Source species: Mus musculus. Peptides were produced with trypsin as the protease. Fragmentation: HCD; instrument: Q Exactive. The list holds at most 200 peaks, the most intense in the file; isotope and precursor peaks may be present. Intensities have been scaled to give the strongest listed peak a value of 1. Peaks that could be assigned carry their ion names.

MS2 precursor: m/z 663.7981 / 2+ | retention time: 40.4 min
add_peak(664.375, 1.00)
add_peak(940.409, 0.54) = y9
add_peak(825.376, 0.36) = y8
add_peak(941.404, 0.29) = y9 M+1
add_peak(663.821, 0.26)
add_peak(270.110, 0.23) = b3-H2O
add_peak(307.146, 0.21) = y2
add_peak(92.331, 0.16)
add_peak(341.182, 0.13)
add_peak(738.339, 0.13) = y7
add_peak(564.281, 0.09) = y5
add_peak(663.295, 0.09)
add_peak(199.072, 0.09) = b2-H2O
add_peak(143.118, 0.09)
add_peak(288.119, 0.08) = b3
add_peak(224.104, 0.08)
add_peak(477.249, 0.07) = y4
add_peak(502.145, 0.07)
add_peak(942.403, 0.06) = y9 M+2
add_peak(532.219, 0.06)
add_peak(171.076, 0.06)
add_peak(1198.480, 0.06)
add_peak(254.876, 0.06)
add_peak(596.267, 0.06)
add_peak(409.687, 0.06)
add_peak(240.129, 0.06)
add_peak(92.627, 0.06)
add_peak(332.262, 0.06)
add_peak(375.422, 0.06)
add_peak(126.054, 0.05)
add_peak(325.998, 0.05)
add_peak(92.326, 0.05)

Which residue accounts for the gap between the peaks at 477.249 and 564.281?
The gap amounts to 87.032; the matching residue is serine (S) at residue mass 87.032.

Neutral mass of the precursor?
Applying (m/z − 1.00728) × 2 yields 1325.582 Da.

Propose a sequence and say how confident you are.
{"ESAVDSSSSGLC[+57.0215]K": "secure"}